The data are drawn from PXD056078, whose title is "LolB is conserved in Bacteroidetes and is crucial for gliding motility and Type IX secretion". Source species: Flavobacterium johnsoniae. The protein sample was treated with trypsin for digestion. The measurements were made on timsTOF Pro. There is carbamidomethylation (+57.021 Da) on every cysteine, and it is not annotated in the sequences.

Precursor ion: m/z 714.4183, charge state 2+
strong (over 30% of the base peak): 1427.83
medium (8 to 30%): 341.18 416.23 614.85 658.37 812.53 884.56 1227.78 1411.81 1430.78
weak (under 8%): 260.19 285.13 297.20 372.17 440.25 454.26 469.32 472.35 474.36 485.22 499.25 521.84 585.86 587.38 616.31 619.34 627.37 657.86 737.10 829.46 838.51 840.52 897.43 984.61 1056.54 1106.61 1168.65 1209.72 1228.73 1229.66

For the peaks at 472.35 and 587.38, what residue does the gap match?
The distance between the peaks is 115.03, which fits the residue mass of aspartate (D), 115.03.

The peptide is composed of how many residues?
13 residues.

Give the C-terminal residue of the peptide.
Lysine, K.

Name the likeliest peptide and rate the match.
- LSGWTAPKDVILK | 99%

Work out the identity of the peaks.
260.19 → y2
472.35 → y4
585.86 → y10^2+
587.38 → y5
616.31 → b6
812.53 → y7
984.61 → y9
1168.65 → b11
1209.72 → y11-18
1427.83 → precursor

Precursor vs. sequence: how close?
m/z (calc) = 714.4165; error = +2.6 ppm.

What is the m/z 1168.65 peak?
At m/z 1168.65: b11, corresponding to the first 11 residues (LSGWTAPKDVI), charge 1+.

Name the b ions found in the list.
b6 and b11.